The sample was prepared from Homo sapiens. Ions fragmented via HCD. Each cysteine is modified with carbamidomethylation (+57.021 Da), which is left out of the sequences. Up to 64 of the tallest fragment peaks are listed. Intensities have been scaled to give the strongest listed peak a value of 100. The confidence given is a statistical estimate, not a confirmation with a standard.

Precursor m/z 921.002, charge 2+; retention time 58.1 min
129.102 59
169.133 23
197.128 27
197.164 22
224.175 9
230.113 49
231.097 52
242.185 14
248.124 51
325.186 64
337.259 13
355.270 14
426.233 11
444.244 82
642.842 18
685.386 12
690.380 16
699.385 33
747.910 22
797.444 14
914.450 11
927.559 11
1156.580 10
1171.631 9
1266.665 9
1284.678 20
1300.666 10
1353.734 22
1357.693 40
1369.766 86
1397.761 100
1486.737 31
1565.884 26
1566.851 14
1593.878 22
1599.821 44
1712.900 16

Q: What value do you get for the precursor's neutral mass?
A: Computed: 1839.989 Da. Method: (m/z − 1.00728) × 2.

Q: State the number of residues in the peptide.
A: Peptide length = 16 residues.

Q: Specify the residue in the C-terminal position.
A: Threonine (T)

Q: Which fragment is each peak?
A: b12 at 1397.761, a12 at 1369.766, y4 at 444.244, internal-PVQ at 325.186, y2-NH3 at 231.097, y2 at 248.124, y2-H2O at 230.113, y14 at 1599.821, y12 at 1357.693, b12^2 at 699.385, y13 at 1486.737, internal-PV at 197.128, a14 at 1565.884, internal-PV-CO at 169.133, b13^2 at 747.910, b14 at 1593.878, b11 at 1284.678, b11^2 at 642.842, y15 at 1712.900, b12-H2O^2 at 690.380, b14^2 at 797.444, b2 at 242.185, b3 at 355.270, b3-H2O at 337.259, y4-H2O at 426.233, b8 at 914.450, y8 at 927.559, y11 at 1300.666, b2-H2O at 224.175, y10 at 1171.631, b11-H2O at 1266.665

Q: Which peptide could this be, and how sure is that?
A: KLLEGEEN(deam)RITIPVQT
Est. probability: 0.99

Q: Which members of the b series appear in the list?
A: b2, b3, b8, b11, b12, b13 and b14.